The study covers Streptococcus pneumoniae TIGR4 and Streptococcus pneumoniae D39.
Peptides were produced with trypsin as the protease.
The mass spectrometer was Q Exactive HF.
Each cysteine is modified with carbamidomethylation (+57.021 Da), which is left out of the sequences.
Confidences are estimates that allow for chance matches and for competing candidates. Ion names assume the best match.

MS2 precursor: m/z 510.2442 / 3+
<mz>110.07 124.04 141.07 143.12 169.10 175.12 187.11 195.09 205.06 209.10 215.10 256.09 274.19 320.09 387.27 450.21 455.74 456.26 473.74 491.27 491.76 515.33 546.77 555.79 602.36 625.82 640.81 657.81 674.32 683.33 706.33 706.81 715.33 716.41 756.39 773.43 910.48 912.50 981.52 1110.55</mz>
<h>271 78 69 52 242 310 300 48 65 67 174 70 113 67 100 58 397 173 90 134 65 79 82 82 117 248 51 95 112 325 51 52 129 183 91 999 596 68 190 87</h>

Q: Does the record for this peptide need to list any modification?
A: Yes, list oxidation on M4.

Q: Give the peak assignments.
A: 110.07: Imm-H, 175.12: y1, 187.11: a2, 195.09: int(HG), 205.06: int(GM[+15.9949]), 209.10: int(AH), 215.10: b2, 274.19: y2, 387.27: y3, 455.74: y8^2+, 491.27: y9^2+, 515.33: y4, 546.77: y10-H2O^2+, 555.79: y10^2+, 602.36: y5, 625.82: y12-CH4SO^2+, 657.81: y12^2+, 683.33: y13-CH4SO^2+, 706.33: y13-H2O^2+, 706.81: y13-NH3^2+, 715.33: y13^2+, 716.41: y6, 756.39: y7-NH3, 773.43: y7, 910.48: y8, 981.52: y9, 1110.55: y10

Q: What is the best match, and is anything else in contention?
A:
* VDGM[+15.9949]EAHGNSQIVR: 0.99

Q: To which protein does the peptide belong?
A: Elongation factor G (fusA, Q04MH7, Streptococcus pneumoniae), residues 629 to 642.

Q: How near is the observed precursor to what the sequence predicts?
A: The error is +0.5 ppm, given a calculated m/z of 510.2439.

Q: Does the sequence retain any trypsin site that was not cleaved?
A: It has none.

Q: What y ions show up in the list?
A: y1, y2, y3, y4, y5, y6, y7, y8, y9, y10, y12 and y13.